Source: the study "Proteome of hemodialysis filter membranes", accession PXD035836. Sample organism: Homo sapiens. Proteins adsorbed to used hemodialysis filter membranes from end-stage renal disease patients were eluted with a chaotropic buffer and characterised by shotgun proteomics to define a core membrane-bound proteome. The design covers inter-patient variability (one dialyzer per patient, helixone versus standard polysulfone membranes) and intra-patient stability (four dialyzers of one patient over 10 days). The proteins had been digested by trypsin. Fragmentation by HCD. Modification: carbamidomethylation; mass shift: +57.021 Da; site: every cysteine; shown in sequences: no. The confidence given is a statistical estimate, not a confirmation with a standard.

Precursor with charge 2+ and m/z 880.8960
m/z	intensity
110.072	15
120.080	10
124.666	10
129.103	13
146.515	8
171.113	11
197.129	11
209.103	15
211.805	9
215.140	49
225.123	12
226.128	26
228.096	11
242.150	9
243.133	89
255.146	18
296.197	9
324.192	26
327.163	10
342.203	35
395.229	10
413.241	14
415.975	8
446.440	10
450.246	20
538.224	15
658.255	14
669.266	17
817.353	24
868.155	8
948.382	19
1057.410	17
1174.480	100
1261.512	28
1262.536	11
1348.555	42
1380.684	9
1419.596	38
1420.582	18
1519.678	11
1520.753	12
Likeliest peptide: ELVASSPEMGQDFDHV, 99%
Modifications: none; Monoisotopic mass: 1759.7723 Da; Precursor mass error: +2.9 ppm; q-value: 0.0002; Protein match: Spectrin beta chain, erythrocytic (SPTB, P11277); Specificity: one end was not made by the enzyme; Residues whose order the peaks leave open: E1-L2, P7-E8, G10-D14, H15-V16
Identified fragments:
m/z 255.146: y2
m/z 817.353: y7
m/z 948.382: y8
m/z 1174.480: y10
m/z 1261.512: y11
m/z 1348.555: y12
m/z 1419.596: y13
m/z 243.133: b2
m/z 342.203: b3
m/z 413.241: b4
m/z 225.123: b2-H2O
m/z 324.192: b3-H2O
m/z 395.229: b4-H2O
m/z 215.140: a2
m/z 171.113: internal VA
m/z 658.255: internal PEMGQD
m/z 110.072: immonium H
m/z 120.080: immonium F